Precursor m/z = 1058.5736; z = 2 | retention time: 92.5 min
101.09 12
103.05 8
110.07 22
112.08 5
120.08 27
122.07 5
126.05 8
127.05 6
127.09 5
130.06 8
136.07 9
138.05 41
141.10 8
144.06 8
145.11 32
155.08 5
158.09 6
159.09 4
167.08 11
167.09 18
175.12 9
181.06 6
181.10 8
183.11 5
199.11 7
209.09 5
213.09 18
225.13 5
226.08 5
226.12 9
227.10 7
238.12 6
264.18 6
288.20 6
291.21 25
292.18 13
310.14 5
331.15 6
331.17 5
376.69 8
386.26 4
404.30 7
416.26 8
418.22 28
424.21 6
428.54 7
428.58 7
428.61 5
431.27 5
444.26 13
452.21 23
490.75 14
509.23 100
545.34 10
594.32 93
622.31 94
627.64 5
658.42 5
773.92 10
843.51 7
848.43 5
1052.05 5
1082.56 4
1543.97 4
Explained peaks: {"y1 +R": 175.12, "y2 +L": 288.20, "y5 +GTV": 545.34, "y6 +L": 658.42, "y8 +GQ": 843.51, "b1 +[iTRAQ4plex]-F": 292.18, "b2 +C[Carbamidomethyl]": 452.21, "b3 +G": 509.23, "b4 +L": 622.31, "y1-NH3": 158.09, "a1": 264.18, "a2": 424.21, "a4": 594.32, "Imm-F": 120.08, "whole tag": 145.11}
Sequence: [iTRAQ4plex]-FC[Carbamidomethyl]GLPQPETVGQLGTVLR [confident, 99%]
Elemental formula: C91[13C]3H154N25[15N]O27S
Monoisotopic mass: 2115.1268 Da
Mass error: +2.7 ppm
Matched intensity: 50%
Bond coverage: 9 of 17
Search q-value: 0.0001
Source protein: Myeloperoxidase (MPO, P05164)
Protein positions: 605-622
Species: Homo sapiens
Precursor neutral mass: 2115.133 Da
Stretches of unproven order: P5-V10, G11-Q12, G14-V16

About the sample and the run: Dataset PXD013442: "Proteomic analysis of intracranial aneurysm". Source species: Homo sapiens. Experimental condition: material: brain vessel tissue; groups in itraq mix: control and three intracranial aneurysm subgroups (pooled). Digestion: trypsin. Instrument: LTQ Orbitrap, HCD.